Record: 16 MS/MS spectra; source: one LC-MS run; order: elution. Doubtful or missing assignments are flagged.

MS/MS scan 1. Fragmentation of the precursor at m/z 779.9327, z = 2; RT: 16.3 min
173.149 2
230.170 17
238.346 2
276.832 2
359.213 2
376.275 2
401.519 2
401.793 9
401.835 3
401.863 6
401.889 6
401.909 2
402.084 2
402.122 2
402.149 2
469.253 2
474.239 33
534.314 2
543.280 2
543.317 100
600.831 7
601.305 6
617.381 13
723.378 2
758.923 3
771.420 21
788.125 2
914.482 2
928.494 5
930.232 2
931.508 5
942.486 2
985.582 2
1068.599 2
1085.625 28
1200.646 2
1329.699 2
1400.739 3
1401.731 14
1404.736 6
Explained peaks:
376.28 → y1 +K[+229.1629]
617.38 → y4 +PSG
1085.63 → y8
543.32 → y8++
1200.65 → y9 +D
600.83 → y9++
359.21 → b1 +[+229.1629]-E
474.24 → b2 +D
942.49 → b6
1068.60 → y8-NH3
534.31 → y8-H2O++
914.48 → a6
771.42 → parent-NH3++
469.25 → internal-PQSR
230.17 → whole tag
Rank 1: [+229.1629]-EDPQSRPSGK[+229.1629], probability 0.55; none of these, probability 0.45

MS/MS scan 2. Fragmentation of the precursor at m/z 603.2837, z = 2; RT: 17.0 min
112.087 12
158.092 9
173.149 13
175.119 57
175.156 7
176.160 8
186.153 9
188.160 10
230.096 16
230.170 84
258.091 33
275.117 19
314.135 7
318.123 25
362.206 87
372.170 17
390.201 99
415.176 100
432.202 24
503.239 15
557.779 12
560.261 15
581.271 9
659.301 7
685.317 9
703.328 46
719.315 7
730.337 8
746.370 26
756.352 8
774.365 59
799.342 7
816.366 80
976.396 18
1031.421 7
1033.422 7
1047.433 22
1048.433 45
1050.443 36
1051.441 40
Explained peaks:
175.12 → y1 +R
432.20 → y3 +PC[+57.0215]
503.24 → y4 +A
719.32 → y6 +DT
816.37 → y7 +P
390.20 → b1 +[+229.1629]-C[+57.0215]
703.33 → b4 +PDT
774.37 → b5 +A
158.09 → y1-NH3
318.12 → y2-NH3
415.18 → y3-NH3
799.34 → y7-NH3
685.32 → b4-H2O
756.35 → b5-H2O
362.21 → a1
746.37 → a5
230.10 → internal-PC[+57.0215]-CO
258.09 → internal-PC[+57.0215]
314.14 → internal-PDT
112.09 → R-NH3 immonium
230.17 → whole tag
Rank 1: [+229.1629]-C[+57.0215]PDTAPC[+57.0215]R, probability 0.80; none of these, probability 0.20

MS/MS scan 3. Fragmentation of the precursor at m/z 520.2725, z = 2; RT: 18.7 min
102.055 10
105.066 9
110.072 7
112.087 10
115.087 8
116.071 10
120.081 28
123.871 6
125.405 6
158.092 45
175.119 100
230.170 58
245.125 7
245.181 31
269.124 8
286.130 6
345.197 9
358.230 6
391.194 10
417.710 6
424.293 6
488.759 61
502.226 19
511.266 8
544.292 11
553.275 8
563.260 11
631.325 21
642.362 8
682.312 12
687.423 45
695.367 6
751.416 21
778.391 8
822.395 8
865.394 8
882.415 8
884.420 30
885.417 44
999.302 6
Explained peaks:
175.12 → y1 +R
553.28 → y5
682.31 → y6 +E
358.23 → b1 +[+229.1629]-Q
544.29 → b3 +EG
631.33 → b4 +S
778.39 → b5 +F
158.09 → y1-NH3
245.13 → y2-NH3
511.27 → parent-H2O++
102.06 → E immonium
112.09 → R-NH3 immonium
120.08 → F immonium
230.17 → whole tag
Rank 1: [+229.1629]-QEGSFSR, probability 0.85; none of these, probability 0.15
Explained intensity: 46%; Species: Rattus norvegicus

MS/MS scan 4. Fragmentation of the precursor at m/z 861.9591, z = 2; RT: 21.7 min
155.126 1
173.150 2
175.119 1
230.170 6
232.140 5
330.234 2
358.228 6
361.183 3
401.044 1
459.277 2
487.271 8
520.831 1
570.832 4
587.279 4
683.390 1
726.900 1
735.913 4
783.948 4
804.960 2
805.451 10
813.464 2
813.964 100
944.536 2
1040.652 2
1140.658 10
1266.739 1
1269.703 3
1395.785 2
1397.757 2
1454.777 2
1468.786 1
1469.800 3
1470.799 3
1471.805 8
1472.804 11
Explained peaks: nothing assigned
Rank 1: none found

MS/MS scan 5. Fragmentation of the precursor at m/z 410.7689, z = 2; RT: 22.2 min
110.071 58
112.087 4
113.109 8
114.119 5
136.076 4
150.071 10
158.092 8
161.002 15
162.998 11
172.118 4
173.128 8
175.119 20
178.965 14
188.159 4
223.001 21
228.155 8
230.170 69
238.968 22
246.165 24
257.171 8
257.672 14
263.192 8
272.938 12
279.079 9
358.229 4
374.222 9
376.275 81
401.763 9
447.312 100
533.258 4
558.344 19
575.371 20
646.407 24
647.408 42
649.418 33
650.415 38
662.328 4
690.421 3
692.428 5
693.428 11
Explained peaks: nothing assigned
Rank 1: not identified

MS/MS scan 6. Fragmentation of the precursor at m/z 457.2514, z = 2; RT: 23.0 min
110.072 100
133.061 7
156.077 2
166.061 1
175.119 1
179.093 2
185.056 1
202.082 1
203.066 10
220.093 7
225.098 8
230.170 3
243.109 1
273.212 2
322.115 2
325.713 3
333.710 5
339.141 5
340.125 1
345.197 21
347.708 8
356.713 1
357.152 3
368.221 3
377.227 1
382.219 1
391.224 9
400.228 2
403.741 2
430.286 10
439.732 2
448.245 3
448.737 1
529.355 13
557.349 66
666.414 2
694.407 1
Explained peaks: nothing assigned
Rank 1: unassigned

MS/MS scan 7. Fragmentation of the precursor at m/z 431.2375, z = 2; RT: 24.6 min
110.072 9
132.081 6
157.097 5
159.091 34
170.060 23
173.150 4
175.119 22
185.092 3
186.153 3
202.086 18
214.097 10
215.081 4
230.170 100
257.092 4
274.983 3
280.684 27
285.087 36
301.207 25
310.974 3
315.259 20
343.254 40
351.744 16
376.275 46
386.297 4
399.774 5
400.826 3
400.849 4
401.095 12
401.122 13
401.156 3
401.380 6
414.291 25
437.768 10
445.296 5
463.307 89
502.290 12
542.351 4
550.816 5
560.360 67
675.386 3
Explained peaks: nothing assigned
Rank 1: unknown

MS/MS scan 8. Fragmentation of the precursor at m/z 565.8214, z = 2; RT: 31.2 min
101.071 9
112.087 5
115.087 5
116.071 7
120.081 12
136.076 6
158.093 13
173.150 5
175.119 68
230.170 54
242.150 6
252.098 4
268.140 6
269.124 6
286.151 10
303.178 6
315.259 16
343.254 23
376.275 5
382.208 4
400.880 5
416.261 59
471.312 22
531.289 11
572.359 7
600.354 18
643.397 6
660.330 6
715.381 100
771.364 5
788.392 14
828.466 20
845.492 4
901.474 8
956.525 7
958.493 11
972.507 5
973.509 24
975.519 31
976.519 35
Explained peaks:
175.12 → y1 +R
303.18 → y2 +Q
416.26 → y3 +L
531.29 → y4 +D
660.33 → y5 +E
788.39 → y6 +Q
343.25 → b1 +[+229.1629]-L
471.31 → b2 +Q
600.35 → b3 +E
715.38 → b4 +D
828.47 → b5 +L
956.53 → b6 +Q
158.09 → y1-NH3
286.15 → y2-NH3
771.36 → y6-NH3
315.26 → a1
572.36 → a3
242.15 → internal-LQ
101.07 → Q immonium
112.09 → R-NH3 immonium
230.17 → whole tag
Rank 1: [+229.1629]-LQEDLQR, probability 0.95
Explained intensity: 71%

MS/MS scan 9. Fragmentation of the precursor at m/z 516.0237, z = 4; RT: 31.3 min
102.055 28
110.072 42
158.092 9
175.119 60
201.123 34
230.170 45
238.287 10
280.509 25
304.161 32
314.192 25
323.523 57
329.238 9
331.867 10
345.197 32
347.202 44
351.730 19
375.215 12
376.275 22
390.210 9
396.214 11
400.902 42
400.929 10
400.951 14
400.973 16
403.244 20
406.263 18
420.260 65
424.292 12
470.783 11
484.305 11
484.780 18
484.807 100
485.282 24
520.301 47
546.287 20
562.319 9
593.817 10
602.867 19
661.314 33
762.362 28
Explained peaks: nothing assigned
Rank 1: unassigned

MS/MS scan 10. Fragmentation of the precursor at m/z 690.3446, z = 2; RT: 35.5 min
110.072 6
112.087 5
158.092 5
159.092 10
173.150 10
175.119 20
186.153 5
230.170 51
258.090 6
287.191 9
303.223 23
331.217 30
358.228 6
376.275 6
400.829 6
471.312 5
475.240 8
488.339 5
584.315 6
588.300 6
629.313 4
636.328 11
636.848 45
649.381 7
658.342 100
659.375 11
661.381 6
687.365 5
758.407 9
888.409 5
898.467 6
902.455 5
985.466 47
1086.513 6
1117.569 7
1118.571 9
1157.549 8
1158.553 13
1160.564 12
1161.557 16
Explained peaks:
175.12 → y1 +R
475.24 → y4 +GWG
331.22 → b1 +[+229.1629]-T
588.30 → b3 +PC[+57.0215]
687.37 → b4 +V
758.41 → b5 +A
158.09 → y1-NH3
629.31 → y6-CH4SO
888.41 → y8-CH4SO
985.47 → y9-CH4SO
898.47 → b7-CH4SO
303.22 → a1
659.38 → a4
658.34 → parent-CH4SO++
112.09 → R-NH3 immonium
159.09 → W immonium
230.17 → whole tag
Rank 1: [+229.1629]-TPC[+57.0215]VAM[+15.9949]GWGR, probability 0.85; none of these, probability 0.15
Explained intensity: 62%; Species: Rattus norvegicus

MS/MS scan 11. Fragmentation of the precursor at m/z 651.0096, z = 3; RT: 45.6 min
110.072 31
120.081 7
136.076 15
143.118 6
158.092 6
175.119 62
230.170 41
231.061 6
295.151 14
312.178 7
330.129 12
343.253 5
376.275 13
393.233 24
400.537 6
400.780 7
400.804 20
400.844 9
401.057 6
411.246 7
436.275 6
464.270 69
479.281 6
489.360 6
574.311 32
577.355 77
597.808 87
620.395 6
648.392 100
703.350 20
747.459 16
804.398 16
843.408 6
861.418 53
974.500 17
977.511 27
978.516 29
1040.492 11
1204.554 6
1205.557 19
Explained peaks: nothing assigned
Rank 1: no confident match

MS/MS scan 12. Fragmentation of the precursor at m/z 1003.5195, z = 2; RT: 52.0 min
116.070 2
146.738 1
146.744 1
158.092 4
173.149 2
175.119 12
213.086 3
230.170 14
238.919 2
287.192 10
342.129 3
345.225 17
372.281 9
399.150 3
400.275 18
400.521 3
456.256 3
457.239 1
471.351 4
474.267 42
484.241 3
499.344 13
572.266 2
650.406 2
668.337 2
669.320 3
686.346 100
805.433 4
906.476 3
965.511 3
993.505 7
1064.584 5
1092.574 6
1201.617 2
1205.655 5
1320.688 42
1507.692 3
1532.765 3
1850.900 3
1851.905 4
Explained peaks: nothing assigned
Rank 1: unknown

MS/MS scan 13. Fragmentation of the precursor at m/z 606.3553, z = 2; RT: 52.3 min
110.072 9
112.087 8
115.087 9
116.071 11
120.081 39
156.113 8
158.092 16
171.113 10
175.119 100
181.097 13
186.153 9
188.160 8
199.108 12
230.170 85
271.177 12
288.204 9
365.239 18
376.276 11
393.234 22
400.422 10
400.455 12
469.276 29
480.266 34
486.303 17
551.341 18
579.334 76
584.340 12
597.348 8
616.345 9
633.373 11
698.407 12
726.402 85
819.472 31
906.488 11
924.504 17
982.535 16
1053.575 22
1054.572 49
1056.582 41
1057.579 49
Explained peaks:
175.12 → y1 +R
288.20 → y2 +L
486.30 → y4 +PT
633.37 → y5 +F
819.47 → y7 +SV
393.23 → b1 +[+229.1629]-Y
480.27 → b2 +S
579.33 → b3 +V
726.40 → b4 +F
924.50 → b6 +PT
158.09 → y1-NH3
271.18 → y2-NH3
469.28 → y4-NH3
616.35 → y5-NH3
906.49 → b6-H2O
365.24 → a1
551.34 → a3
698.41 → a4
597.35 → parent-H2O++
171.11 → internal-PT-CO
181.10 → internal-PT-H2O
199.11 → internal-PT
112.09 → R-NH3 immonium
120.08 → F immonium
230.17 → whole tag
Rank 1: [+229.1629]-YSVFPTLR, probability 0.90
Explained intensity: 72%; Species: Rattus norvegicus

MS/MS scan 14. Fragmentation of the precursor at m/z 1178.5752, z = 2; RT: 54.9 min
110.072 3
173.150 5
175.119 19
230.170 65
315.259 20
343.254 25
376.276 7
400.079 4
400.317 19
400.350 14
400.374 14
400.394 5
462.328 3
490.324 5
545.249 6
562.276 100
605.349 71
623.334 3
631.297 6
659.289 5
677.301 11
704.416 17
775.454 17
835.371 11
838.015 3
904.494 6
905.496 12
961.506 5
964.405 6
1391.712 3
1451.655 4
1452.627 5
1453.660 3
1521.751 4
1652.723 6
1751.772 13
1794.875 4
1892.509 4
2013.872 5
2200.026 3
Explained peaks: nothing assigned
Rank 1: no reliable match

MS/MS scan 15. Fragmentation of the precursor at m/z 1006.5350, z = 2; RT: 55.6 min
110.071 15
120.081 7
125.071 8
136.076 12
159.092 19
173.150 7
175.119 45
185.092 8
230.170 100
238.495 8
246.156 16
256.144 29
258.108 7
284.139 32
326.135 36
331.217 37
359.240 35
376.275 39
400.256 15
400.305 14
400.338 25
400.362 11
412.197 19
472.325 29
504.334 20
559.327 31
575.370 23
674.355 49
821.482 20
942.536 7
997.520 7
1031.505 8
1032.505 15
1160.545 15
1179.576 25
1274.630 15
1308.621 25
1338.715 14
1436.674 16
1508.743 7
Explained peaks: nothing assigned
Rank 1: none found

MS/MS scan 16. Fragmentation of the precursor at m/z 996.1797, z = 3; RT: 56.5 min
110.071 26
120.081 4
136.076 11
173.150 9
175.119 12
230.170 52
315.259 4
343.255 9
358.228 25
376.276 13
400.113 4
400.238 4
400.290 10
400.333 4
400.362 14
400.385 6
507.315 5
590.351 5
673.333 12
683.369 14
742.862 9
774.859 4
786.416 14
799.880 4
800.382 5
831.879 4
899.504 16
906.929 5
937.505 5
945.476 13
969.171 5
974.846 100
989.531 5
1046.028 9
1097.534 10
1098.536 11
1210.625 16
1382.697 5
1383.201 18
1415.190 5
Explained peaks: nothing assigned
Rank 1: no confident match

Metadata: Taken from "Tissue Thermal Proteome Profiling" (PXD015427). The sample material stems from Rattus norvegicus. Digested with trypsin. Note that the data were acquired on Q Exactive with HCD fragmentation.